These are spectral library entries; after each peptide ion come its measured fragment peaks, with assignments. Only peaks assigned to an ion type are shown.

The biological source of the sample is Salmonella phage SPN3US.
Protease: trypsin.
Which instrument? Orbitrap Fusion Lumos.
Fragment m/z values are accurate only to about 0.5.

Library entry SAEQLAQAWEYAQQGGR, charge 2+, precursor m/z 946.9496
131.10;20% <a2>
158.11;6% <y1-NH3>
175.18;13% <y1>
214.18;15% <y2-H2O>
232.18;7% <y2>
270.08;7% <b3-H2O>
288.08;39% <b3>
398.14;14% <b4-H2O>
416.13;42% <b4>
417.18;26% <y4>
418.12;5% <y4 iso1>
501.28;11% <a5>
511.21;19% <b5-H2O>
528.17;11% <y5-NH3>
529.19;29% <b5>
545.25;29% <y5>
582.24;11% <b6-H2O>
599.25;5% <y6-NH3>
600.26;17% <b6>
616.31;45% <y6>
728.37;6% <b7>
779.28;66% <y7>
780.46;7% <y7 iso1>
782.40;5% <b8-NH3>
799.36;11% <b8>
890.41;8% <y8-H2O>
908.38;61% <y8>
909.36;5% <y8 iso1>
1077.45;6% <y9-NH3>
1094.40;100% <y9>
1095.43;11% <y9 iso1>
1165.43;75% <y10>
1166.44;13% <y10 iso1>
1275.45;5% <y11-H2O>
1276.47;12% <y11-NH3>
1293.49;33% <y11>
1294.59;5% <y11 iso1>
1364.47;38% <y12>
1365.54;7% <y12 iso1>
Estimated probability: 99%

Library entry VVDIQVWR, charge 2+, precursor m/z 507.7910
157.20;3% <y1-H2O>
159.16;2% <imm. W>
171.19;66% <a2>
175.18;11% <y1>
199.19;21% <b2>
314.23;16% <b3>
344.17;6% <y2-NH3>
361.23;7% <y2>
399.22;3% <a4>
443.30;3% <y3-NH3>
460.27;9% <y3>
571.32;4% <y4-NH3>
588.31;23% <y4>
589.28;2% <y4 iso1>
701.38;26% <y5>
702.34;3% <y5 iso1>
799.39;3% <y6-NH3>
816.35;100% <y6>
817.33;9% <y6 iso1>
915.44;14% <y7>
916.40;2% <y7 iso1>
Estimated probability: 99%